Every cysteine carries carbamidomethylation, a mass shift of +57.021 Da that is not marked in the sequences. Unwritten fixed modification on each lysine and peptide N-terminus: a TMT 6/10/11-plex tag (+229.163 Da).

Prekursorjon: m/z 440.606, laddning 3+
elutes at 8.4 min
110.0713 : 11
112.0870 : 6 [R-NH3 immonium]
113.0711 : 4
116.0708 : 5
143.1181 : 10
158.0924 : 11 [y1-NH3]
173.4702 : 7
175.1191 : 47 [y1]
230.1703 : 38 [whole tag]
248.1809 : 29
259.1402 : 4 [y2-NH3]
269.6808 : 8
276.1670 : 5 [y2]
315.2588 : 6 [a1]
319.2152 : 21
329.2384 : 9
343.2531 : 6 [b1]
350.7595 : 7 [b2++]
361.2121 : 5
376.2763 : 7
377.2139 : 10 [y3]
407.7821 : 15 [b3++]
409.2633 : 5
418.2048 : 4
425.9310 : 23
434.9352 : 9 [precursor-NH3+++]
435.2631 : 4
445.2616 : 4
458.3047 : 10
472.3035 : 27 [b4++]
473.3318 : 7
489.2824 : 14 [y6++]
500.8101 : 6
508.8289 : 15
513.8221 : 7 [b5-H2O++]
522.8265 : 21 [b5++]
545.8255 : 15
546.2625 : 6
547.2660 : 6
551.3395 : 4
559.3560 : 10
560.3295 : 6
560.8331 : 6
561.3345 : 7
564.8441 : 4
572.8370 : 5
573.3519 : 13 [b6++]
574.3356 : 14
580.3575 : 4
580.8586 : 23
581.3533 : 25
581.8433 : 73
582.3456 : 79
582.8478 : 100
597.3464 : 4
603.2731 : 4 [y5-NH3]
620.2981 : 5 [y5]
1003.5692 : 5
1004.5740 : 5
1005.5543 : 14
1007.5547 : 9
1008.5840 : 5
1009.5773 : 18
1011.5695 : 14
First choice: IKNETTR
Estimated confidence: 99%
Competing matches: none in contention
PTMs: only the fixed ones | Calculated mass: 1318.7974 Da | Cleavages seen: 6 of 6 | Protein: Putative TATA binding protein interacting protein (CTHT_0027780, G0S784) | Organism: Chaetomium thermophilum | Measured neutral mass: 1318.796 Da | Order not shown by the fragments: none

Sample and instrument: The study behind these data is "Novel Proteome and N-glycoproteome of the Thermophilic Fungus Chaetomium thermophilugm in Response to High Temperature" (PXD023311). The specimen is from Thermochaetoides thermophila. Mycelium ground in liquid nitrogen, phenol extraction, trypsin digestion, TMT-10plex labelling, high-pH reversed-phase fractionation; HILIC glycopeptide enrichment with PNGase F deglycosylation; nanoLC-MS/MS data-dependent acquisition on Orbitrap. The sample: strain: CGMCC 3.17990; material: mycelium; medium: CCM medium; time: 3 days growth; temperature: 30, 50 and 55 °C mixed in one TMT set; fraction: 15. Digested with trypsin. Spectra from Q Exactive Plus, fragmentation method HCD.